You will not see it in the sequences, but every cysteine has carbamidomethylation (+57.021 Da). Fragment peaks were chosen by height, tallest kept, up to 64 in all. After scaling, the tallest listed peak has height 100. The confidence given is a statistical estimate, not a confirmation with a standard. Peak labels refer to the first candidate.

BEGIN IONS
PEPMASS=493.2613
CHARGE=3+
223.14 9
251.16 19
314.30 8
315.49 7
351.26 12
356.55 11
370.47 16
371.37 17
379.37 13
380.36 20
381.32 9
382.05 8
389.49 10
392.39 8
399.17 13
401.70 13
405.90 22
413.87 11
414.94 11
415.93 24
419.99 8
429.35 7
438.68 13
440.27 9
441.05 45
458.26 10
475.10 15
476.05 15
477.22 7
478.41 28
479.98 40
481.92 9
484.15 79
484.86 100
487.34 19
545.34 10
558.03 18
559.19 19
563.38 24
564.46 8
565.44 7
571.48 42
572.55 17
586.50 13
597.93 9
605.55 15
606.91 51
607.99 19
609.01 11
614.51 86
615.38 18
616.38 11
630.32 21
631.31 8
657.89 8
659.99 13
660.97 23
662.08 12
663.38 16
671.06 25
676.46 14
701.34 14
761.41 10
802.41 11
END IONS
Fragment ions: 399.17 (y3 +HSR), 559.19 (y4 +C), 630.32 (y5 +A), 701.34 (y6 +A), 802.41 (y7 +T), 401.70 (y7++), 458.26 (y8++ +L), 558.03 (y11++ +GAA), 614.51 (y12++ +I), 671.06 (y13++ +L), 251.16 (b2 +HL), 563.38 (b6), 676.46 (b7 +L), 389.49 (b8++ +T), 484.86 (y9-H2O++), 545.34 (b6-H2O), 223.14 (a2), 564.46 (b6 isotope), 631.31 (y5 isotope)
Top candidate: HLIGAALTAACHSR, 99%
Chemical formula: C62H104N22O18S
Error: +0.1 ppm
Explained intensity: 36%
Backbone bonds with an ion: 9 of 13
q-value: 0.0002
Taxon: Chlamydomonas reinhardtii
Observed mass: 1476.762 Da
Residues whose order the peaks leave open: G4-A6, H12-R14

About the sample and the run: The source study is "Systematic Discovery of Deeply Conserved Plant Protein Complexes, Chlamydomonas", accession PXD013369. The sample was prepared from Chlamydomonas reinhardtii. The sample: run type: fraction series; strain: UTEX 2337 (cell wall-less); material: whole cells; extract: nuclear extract (CelLytic PN kit); method: size exclusion fractionation (BioSep-SEC-s4000), Orbitrap Fusion; fraction: 27. The digesting enzyme was trypsin. Fragments were measured at unit resolution, so match them within 0.5 m/z.